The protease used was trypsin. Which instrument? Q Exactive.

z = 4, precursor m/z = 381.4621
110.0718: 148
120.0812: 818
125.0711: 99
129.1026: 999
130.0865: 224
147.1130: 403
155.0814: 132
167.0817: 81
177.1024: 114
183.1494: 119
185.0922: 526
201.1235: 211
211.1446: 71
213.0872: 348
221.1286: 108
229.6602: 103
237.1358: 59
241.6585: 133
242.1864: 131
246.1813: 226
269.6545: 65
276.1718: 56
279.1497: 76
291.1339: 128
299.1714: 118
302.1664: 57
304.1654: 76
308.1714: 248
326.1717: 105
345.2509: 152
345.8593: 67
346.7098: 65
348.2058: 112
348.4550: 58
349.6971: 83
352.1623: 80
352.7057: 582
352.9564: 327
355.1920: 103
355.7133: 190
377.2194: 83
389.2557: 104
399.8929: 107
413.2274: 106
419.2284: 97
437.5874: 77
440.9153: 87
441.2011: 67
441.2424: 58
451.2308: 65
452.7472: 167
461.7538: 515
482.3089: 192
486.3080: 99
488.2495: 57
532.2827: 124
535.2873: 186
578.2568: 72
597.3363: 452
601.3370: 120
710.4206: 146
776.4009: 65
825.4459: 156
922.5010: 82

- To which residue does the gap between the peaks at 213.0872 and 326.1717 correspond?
  A gap of 113.0845 fits leucine or isoleucine (L/I), residue mass 113.0841.

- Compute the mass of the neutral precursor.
  The expression (m/z − 1.00728) × 4 evaluates to 1521.819 Da.

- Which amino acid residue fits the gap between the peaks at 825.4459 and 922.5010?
  The two peaks differ by 97.0551; this matches proline (P), residue mass 97.0528.

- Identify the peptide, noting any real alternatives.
  DPLKFPDLN(+0.98)HVVK, 99%

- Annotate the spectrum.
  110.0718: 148 imm H
120.0812: 818 imm F
125.0711: 99 unassigned
129.1026: 999 y1-18
130.0865: 224 y1-17
147.1130: 403 y1
155.0814: 132 unassigned
167.0817: 81 unassigned
177.1024: 114 unassigned
183.1494: 119 int(PL-28)
185.0922: 526 a2
201.1235: 211 unassigned
211.1446: 71 int(PL)
213.0872: 348 b2
221.1286: 108 unassigned
229.6602: 103 unassigned
237.1358: 59 int(HV)
241.6585: 133 y4^2+
242.1864: 131 int(LK)
246.1813: 226 y2
269.6545: 65 unassigned
276.1718: 56 int(KF)
279.1497: 76 unassigned
291.1339: 128 unassigned
299.1714: 118 y5^2+
302.1664: 57 unassigned
304.1654: 76 unassigned
308.1714: 248 y8^3+
326.1717: 105 b3
345.2509: 152 y3
345.8593: 67 unassigned
346.7098: 65 unassigned
348.2058: 112 unassigned
348.4550: 58 unassigned
349.6971: 83 b6^2+
352.1623: 80 int(N(+0.98)HV)
352.7057: 582 y12^4+
352.9564: 327 y12^4+ M+1
355.1920: 103 unassigned
355.7133: 190 y6^2+
377.2194: 83 unassigned
389.2557: 104 int(LKF)
399.8929: 107 y10^3+
413.2274: 106 y7^2+
419.2284: 97 unassigned
437.5874: 77 y11^3+
440.9153: 87 unassigned
441.2011: 67 int(PDLN(+0.98))
441.2424: 58 unassigned
451.2308: 65 int(N(+0.98)HVV)
452.7472: 167 y8-18^2+
461.7538: 515 y8^2+
482.3089: 192 y4
486.3080: 99 int(PLKF)
488.2495: 57 int(KFPD)
532.2827: 124 unassigned
535.2873: 186 y9^2+
578.2568: 72 int(PDLN(+0.98)H)
597.3363: 452 y5
601.3370: 120 b5
710.4206: 146 y6
776.4009: 65 unassigned
825.4459: 156 y7
922.5010: 82 y8